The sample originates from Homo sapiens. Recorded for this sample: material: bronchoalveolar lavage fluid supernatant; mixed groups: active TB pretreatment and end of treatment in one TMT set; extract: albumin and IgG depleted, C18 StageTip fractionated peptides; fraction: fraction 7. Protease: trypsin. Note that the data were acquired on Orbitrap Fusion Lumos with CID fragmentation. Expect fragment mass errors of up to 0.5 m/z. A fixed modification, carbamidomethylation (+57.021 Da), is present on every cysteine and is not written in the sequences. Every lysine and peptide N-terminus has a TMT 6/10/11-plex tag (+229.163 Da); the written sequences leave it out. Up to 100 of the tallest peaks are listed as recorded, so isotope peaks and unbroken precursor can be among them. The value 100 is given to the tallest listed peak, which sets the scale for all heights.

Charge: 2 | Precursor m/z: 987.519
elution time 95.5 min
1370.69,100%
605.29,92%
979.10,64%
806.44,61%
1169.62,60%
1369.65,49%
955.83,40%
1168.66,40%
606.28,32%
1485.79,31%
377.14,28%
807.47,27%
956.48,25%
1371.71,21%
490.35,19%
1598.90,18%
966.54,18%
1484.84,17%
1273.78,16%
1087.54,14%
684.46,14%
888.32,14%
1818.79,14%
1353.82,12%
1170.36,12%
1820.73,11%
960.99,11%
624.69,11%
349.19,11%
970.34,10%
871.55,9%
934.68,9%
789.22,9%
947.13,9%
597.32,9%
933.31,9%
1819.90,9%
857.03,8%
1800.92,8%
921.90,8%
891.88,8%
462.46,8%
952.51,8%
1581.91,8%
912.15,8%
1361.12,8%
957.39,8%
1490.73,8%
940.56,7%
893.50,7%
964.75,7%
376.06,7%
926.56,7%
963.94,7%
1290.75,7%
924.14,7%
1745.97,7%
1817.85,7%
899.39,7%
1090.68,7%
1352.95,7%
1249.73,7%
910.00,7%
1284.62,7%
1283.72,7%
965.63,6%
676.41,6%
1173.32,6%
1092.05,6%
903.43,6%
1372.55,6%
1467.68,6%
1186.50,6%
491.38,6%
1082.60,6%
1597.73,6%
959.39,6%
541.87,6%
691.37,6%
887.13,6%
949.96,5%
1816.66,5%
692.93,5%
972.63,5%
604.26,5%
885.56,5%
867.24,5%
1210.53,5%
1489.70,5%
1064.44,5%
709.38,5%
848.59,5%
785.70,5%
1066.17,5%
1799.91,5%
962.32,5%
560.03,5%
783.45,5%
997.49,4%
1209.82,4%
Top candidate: FLNSN(+0.98)SGLQGLQFYR
Conf.: probable
Intensity explained: 30% | Source protein: Mucin-4 (MUC4, Q99102) | Protein positions: 4534-4548 | Measured neutral mass: 1973.023 Da | Order not fixed by the main ion series: G7-Q9, G10-Q12, F13-Y14
Peak annotations: 783.45 [y6] | 1168.66 [y10] | 1283.72 [y11] | 1370.69 [y12] | 1484.84 [y13] | 1597.73 [y14] | 377.14 [b1] | 490.35 [b2] | 604.26 [b3] | 691.37 [b4] | 806.44 [b5] | 893.50 [b6] | 1489.70 [b12] | 1799.91 [b14] | 709.38 [y5-NH3] | 1467.68 [y13-NH3] | 349.19 [a1] | 462.46 [a2] | 491.38 [b2 isotope] | 807.47 [b5 isotope] | 1284.62 [y11 isotope] | 1371.71 [y12 isotope]